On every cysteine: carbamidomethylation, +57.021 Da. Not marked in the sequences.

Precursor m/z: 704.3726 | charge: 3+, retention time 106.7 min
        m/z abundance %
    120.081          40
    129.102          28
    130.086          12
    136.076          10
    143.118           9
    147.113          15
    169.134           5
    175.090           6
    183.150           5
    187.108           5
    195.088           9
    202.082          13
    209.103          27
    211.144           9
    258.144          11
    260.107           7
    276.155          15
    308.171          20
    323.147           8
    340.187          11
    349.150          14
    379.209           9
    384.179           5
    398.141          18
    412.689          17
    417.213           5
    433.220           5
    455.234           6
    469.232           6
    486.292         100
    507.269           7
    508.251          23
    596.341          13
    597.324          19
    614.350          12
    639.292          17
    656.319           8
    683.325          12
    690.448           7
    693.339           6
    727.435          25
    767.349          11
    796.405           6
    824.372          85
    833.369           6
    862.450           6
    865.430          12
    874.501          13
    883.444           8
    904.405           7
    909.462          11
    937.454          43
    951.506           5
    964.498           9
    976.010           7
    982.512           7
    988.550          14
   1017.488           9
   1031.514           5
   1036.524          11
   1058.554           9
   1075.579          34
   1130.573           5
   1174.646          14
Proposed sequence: AHVAEMQGLVSNFLQPLEK 99%
Source protein: Uncharacterized protein LOC113501504 isoform X1 (LOC113501504, A0A7E5WE84)
Location: 95-113
Organism: Trichoplusia ni
Neutral mass: 2110.096 Da
Order not shown by the fragments: A1-H2, P16-L17
Peak annotations: y4 = 486.292, b8 = 824.372, b9 = 937.454, F immonium = 120.081, y9 = 1075.579, y1-H2O = 129.102, b2 = 209.103, y6 = 727.435, b5 = 508.251, b3 = 308.171, y5-NH3 = 597.324, b6 = 639.292, b8++ = 412.689, y2 = 276.155, y1 = 147.113, int(SNF) = 349.150, y10 = 1174.646, y8 = 988.550, y7 = 874.501, y5-H2O = 596.341, int(SN) = 202.082, y1-NH3 = 130.086, y5 = 614.350, b7 = 767.349, y2-H2O = 258.144, b10 = 1036.524, a9 = 909.462, int(PLE) = 340.187, b4 = 379.209, int(PL) = 211.144, y9-NH3 = 1058.554, int(MQ) = 260.107, b9++ = 469.232, b7++ = 384.179, int(VS) = 187.108, int(PL-CO) = 183.150

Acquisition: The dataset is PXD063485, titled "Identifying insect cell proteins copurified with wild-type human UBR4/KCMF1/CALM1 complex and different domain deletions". Derived from Trichoplusia ni. Recorded for this sample: strain: High Five cells; material: purified recombinant human UBR4/KCMF1/CALM1 complex with copurified insect proteins; extract: HisTrap affinity and size-exclusion purification. Protease for the digest: trypsin. Spectra were acquired by HCD fragmentation; the instrument was Orbitrap Exploris 480.